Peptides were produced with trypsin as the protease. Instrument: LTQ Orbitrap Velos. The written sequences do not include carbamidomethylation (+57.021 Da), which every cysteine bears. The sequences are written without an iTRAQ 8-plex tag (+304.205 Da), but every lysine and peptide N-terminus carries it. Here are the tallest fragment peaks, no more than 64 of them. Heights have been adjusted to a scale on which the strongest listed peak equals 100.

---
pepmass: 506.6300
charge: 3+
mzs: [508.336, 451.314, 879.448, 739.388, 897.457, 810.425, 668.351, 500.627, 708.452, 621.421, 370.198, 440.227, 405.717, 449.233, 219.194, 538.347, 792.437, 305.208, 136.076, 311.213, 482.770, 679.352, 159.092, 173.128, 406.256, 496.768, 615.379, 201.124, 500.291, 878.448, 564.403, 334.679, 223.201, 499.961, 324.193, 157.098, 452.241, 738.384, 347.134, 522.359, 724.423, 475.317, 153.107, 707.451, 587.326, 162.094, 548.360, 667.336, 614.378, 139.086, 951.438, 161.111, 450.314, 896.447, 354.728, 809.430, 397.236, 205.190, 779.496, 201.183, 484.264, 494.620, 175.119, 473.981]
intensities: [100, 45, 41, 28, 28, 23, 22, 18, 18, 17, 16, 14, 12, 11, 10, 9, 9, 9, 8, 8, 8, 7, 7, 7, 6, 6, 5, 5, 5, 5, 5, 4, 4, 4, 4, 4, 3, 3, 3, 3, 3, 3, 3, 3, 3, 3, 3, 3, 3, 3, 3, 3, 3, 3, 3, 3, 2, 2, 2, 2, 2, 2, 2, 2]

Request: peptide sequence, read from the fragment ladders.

Precursor m/z 506.6300 at 3+ works out to 1516.868 Da neutral mass.

The y series goes from the C-terminus, and its starting value is water plus a proton (19.018):
y1 451.314: +432.296 = K(+304.21)
y2 508.336: +57.022 = G
y3 621.421: +113.085 = L/I
y4 708.452: +87.031 = S
MH+ - last y ion: 809.42 = residues left unassigned

b series, reading in from the N-terminus, initial value a proton (1.007):
b1 406.256: +405.249 = T with the terminal +304.21
b3 668.351: +262.095 = a gap that may be D + F, or M + M (this step gives no order)
b4 739.388: +71.037 = A
b5 810.425: +71.037 = A
b6 897.457: +87.032 = S
Gap from the last b ion to MH+ - H2O: 602.41 = residues left unassigned

What the steps support is T[262.095]AASLGK; they leave the rest open. Leu and Ile weigh the same, so both are written L.

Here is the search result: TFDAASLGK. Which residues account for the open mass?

262.095 = FD (calculated 262.095)
The whole peptide comes to 1516.871 Da, against 1516.868 measured.

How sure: 99%
Ions assigned: [(173.128, "SL-28 internal"), (201.124, "SL internal"), (305.208, "intact tag"), (311.213, "y3(2+)"), (354.728, "y4(2+)"), (406.256, "b1"), (451.314, "y1"), (500.627, "precursor-18(3+)"), (508.336, "y2"), (621.421, "y3"), (668.351, "b3"), (708.452, "y4"), (739.388, "b4"), (810.425, "b5"), (879.448, "b6-18"), (897.457, "b6")]